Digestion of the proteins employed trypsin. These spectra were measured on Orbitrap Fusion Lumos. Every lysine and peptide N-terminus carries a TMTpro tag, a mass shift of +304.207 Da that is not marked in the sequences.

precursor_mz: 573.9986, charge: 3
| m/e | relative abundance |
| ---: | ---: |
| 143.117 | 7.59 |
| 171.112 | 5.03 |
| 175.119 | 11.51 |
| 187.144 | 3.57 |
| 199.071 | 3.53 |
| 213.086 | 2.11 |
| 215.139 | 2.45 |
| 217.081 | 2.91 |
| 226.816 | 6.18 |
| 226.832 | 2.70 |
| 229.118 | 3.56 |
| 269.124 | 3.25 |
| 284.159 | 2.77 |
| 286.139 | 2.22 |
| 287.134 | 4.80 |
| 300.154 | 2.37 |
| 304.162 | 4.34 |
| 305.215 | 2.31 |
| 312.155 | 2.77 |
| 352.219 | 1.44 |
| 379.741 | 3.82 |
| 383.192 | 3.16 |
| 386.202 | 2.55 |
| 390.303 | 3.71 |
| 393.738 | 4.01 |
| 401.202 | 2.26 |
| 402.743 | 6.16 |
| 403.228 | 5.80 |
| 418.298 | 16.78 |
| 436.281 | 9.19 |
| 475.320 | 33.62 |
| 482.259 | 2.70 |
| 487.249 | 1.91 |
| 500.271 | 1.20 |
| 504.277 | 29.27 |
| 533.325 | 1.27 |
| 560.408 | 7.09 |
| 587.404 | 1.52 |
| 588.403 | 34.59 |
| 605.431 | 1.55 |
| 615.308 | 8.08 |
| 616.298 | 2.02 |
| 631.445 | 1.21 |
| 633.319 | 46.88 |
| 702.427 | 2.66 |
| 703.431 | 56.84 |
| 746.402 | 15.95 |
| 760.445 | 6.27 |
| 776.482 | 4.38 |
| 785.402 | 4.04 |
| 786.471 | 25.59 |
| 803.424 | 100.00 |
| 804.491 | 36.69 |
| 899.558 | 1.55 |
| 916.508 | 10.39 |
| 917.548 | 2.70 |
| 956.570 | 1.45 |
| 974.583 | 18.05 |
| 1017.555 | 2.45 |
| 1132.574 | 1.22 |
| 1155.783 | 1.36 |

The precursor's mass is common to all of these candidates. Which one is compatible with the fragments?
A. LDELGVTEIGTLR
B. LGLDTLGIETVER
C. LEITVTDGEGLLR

B fits best. Matched b and y ions stand at 3 for A, 15 for B and 2 for C.

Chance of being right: 99%
Assigned peaks: internal-GL-CO (143.12), internal-GL (171.11), y1 (175.12), internal-TL-CO (187.14), internal-DT-H2O (199.07), internal-TL (215.14), internal-DT (217.08), internal-LD (229.12), internal-GLD (286.14), y2-NH3 (287.13), internal-GIE (300.15), y2 (304.16), cleaved tag (305.22), y3-NH3 (386.20), a1 (390.30), internal-GIET (401.20), y3 (403.23), b1 (418.30), b2 (475.32), y4-NH3 (487.25), y9-H2O++ (500.27), y4 (504.28), a3 (560.41), b3 (588.40), y5-H2O (615.31), y5-NH3 (616.30), y5 (633.32), b4 (703.43), y6 (746.40), b5-H2O (786.47), y7 (803.42), b6-H2O (899.56), y8 (916.51), b7-H2O (956.57), b7 (974.58), y9 (1017.56), y10 (1132.57)